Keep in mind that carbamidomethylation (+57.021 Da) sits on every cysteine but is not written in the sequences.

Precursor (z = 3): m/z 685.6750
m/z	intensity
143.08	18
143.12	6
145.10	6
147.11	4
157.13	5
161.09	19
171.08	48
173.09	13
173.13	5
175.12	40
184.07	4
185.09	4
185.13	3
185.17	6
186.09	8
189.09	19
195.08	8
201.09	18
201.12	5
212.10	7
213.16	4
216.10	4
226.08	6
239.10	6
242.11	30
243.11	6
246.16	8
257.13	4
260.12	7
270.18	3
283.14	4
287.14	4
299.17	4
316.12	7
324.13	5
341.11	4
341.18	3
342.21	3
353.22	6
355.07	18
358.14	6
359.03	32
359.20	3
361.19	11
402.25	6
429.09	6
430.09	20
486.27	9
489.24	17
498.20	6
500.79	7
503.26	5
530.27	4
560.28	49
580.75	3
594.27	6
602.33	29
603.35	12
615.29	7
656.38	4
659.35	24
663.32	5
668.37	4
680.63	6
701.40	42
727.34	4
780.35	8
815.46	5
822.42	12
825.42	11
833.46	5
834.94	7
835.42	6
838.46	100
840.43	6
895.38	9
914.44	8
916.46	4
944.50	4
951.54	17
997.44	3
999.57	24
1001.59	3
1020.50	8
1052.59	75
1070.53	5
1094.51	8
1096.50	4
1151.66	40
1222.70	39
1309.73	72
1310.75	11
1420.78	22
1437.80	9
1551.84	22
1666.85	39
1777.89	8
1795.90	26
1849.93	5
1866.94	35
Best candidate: STAEDNQSAVTIHVIQGER - tentative or STAEDNQSAVTIHVLQGER - tentative
Measured neutral mass: 2054.003 Da
Peak annotations (top candidate): 145.10 is int TA-CO | 161.09 is a2 | 171.08 is b2-H2O | 173.09 is int TA | 173.13 is int VT-CO | 175.12 is y1 | 185.17 is int VI-CO | 186.09 is int QG | 189.09 is b2 | 201.09 is int AE | 201.12 is int VT | 213.16 is int VI | 216.10 is int QS | 242.11 is b3-H2O | 243.11 is int NQ | 260.12 is b3 | 287.14 is y2-NH3 | 299.17 is int IQG | 316.12 is int AED | 358.14 is int DNQ | 359.20 is int SAVT | 361.19 is y3 | 489.24 is y4 | 602.33 is y5 | 701.40 is y6 | 727.34 is b14²⁺ | 825.42 is y15-NH3²⁺ | 838.46 is y7 | 951.54 is y8 | 1052.59 is y9 | 1151.66 is y10 | 1222.70 is y11 | 1309.73 is y12 | 1420.78 is y13-NH3 | 1437.80 is y13 | 1551.84 is y14 | 1666.85 is y15 | 1777.89 is y16-H2O | 1795.90 is y16 | 1849.93 is y17-NH3 | 1866.94 is y17

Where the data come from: The analysed material came from Enterobacter cloacae. Protease used: trypsin. The instrument used was Q Exactive Plus. Note that fragments of known charge are reported as if singly charged.